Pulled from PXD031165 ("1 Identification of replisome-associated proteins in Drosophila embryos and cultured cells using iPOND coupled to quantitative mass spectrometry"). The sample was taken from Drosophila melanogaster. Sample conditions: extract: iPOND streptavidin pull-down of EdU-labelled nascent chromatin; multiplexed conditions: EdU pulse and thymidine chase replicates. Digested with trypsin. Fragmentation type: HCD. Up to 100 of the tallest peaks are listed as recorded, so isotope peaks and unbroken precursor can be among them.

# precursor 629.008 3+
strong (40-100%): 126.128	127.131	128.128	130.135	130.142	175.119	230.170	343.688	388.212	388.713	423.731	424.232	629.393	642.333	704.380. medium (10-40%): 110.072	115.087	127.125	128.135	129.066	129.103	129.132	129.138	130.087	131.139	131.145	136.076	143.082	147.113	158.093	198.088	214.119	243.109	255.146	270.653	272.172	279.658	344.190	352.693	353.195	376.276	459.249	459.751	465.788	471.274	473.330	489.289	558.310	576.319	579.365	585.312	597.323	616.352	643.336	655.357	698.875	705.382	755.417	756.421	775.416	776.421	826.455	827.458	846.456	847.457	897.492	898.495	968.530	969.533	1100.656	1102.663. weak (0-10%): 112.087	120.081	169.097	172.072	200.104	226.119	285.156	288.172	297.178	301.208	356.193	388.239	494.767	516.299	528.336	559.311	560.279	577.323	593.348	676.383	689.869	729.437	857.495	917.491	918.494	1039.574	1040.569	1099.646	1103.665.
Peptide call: (tmt)-ASTSQAAAAAALGNAQPR
Match confidence: very high
Modified residues: a TMT 6/10/11-plex tag on the N-terminus
Monoisotopic mass: 1884.0016 Da
Cleavages seen: 16 of 17
From protein: Su(Var)2-HP2, isoform A (Su(var)2-HP2, A1Z9S6)
Protein positions: 3087-3104
Species: Drosophila melanogaster
Observed mass: 1884.002 Da
Residues whose order the peaks leave open: A15-Q16
Matched peaks: 128.128: tag reporter, 642.333: y(6)+, 126.128: tag reporter, 704.380: b(5)+, 130.135: tag reporter, 127.131: tag reporter, 175.119: y(1)+, 130.142: tag reporter, 230.170: tag ion, 655.357: y(14)++, 775.416: b(6)+, 643.336: y(6)+ 13C, 129.132: tag reporter, 272.172: y(2)+, 128.135: tag reporter, 129.138: tag reporter, 255.146: y(2)-NH3+, 826.455: y(8)+, 127.125: tag reporter, 755.417: y(7)+, 558.310: b(4)-H2O+, 489.289: b(3)+, 576.319: b(4)+, 131.139: tag reporter, 705.382: b(5)+ 13C, 898.495: y(9)+ 13C, 827.458: y(8)+ 13C, 131.145: tag reporter, 897.492: y(9)+, 214.119: int AAA, 158.093: y(1)-NH3+, 776.421: b(6)+ 13C, 846.456: b(7)+, 756.421: y(7)+ 13C, 698.875: y(15)++, 968.530: y(10)+, 243.109: int GNA, 585.312: y(5)+, 471.274: y(4)+, 969.533: y(10)+ 13C, 847.457: b(7)+ 13C, 689.869: y(15)-H2O++, 917.491: b(8)+, 301.208: b(1)+, 559.311: b(4)-H2O+ 13C, 112.087: immonium R-NH3, 285.156: int LGN, 577.323: b(4)+ 13C, 388.239: b(2)+, 918.494: b(8)+ 13C, 676.383: a(5)+, 356.193: int ALGN, 1039.574: y(11)+